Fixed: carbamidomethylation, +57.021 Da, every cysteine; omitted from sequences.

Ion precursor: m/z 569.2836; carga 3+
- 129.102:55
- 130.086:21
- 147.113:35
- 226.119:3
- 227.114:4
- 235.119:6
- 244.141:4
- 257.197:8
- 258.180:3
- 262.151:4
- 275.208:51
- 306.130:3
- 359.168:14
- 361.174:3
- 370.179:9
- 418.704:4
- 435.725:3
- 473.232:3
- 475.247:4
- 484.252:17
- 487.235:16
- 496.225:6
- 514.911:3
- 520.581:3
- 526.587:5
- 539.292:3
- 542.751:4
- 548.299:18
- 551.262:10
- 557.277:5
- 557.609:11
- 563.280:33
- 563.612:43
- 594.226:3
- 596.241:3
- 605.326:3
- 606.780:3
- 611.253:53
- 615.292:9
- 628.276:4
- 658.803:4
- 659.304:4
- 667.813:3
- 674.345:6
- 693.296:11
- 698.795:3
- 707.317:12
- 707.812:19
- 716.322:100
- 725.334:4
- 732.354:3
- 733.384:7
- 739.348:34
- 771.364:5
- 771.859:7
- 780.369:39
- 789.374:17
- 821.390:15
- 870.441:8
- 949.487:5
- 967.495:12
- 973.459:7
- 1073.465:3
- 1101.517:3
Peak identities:
- y1, 147.113
- y2, 275.208
- y5, 605.326
- y6, 733.384
- y7, 870.441
- y7 2+, 435.725
- y8, 967.495
- y8 2+, 484.252
- y9 2+, 548.299
- y11 2+, 674.345
- b2, 244.141
- b3, 359.168
- b4, 496.225
- b5, 611.253
- b5 2+, 306.130
- b6, 739.348
- b6 2+, 370.179
- b7 2+, 418.704
- b8, 973.459
- b8 2+, 487.235
- b9, 1101.517
- b9 2+, 551.262
- b10 2+, 615.292
- b11 2+, 658.803
- b12 2+, 716.322
- b13 2+, 780.369
- y1-H2O, 129.102
- y1-NH3, 130.086
- y2-H2O, 257.197
- y2-NH3, 258.180
- y8-H2O, 949.487
- y8-H2O 2+, 475.247
- y9-H2O 2+, 539.292
- b2-NH3, 227.114
- b5-NH3, 594.226
- b6-H2O 2+, 361.174
- b9-NH3 2+, 542.751
- b10-NH3 2+, 606.780
- b12-H2O 2+, 707.317
- b12-NH3 2+, 707.812
- b13-H2O 2+, 771.364
- b13-NH3 2+, 771.859
- p-H2O 3+, 563.280
- p-NH3 3+, 563.612
- internal PH, 235.119
- internal PHQQSD, 693.296
- b11 2+ isotope, 659.304
Interpretation: SRDHDKPHQQSDKK, 99%
PTMs: none
Chemical formula: C69H112N26O25
Monoisotopic mass: 1704.8292 Da
Precursor error: -0.1 ppm
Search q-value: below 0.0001
Protein: Zinc finger CCCH domain-containing protein 4 (ZC3H4, Q9UPT8)
Taxon: Homo sapiens
Stretches of unproven order: S1-R2

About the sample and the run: Sample: Homo sapiens. Cleavage enzyme: trypsin. The instrument was Q Exactive HF, and the fragmentation method was HCD.